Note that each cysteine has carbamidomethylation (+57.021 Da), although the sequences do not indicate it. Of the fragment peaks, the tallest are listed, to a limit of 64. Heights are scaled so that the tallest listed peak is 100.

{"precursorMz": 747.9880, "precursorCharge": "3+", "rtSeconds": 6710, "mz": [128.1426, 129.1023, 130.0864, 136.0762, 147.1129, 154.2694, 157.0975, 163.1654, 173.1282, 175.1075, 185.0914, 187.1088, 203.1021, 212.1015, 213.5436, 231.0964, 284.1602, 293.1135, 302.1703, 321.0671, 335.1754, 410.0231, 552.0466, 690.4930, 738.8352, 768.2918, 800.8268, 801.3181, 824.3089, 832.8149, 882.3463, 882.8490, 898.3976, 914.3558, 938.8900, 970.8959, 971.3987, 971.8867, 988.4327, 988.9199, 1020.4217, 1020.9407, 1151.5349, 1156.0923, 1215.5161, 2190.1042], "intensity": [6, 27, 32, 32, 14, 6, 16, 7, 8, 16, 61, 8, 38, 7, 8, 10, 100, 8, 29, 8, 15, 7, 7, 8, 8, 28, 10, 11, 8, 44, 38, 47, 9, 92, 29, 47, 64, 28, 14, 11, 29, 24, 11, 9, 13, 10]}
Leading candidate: TTVLYECCPGYMRM[+15.9949]EGMK, uncertain, 55%; else TTVLYECCPGYM[+15.9949]RMEGMK, uncertain, 45%
These differ only in where the modification sits.
From protein: Periostin (POSTN, Q15063)
Residues: 73-90
Taxon: Homo sapiens
Measured neutral mass: 2240.942 Da
What each peak is, taking the likeliest candidate: b3-H2O at 284.1602, y14++ at 914.3558, y15++ isotope at 971.3987, b2-H2O at 185.0914, y15++ at 970.8959, y14-CH4SO++ isotope at 882.8490, y13++ at 832.8149, b2 at 203.1021, y14-CH4SO++ at 882.3463, y1-NH3 at 130.0864, immonium Y at 136.0762, b3 at 302.1703, y15-CH4SO++ at 938.8900, y16++ at 1020.4217, y12++ at 768.2918, y1-H2O at 129.1023, a2 at 175.1075, y3 at 335.1754, y1 at 147.1129, y16-CH4SO++ at 988.4327, y10 at 1215.5161, y10-CH4SO at 1151.5349, y7 at 898.3976, y13-NH3++ at 824.3089, CC internal at 321.0671, YE internal at 293.1135

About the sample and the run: Origin (species): Homo sapiens. Experimental condition: material: colorectal tissue, microdissected cells (FFPE); clinical group: normal mucosa. Protease for the digest: trypsin. Fragmentation mode: HCD.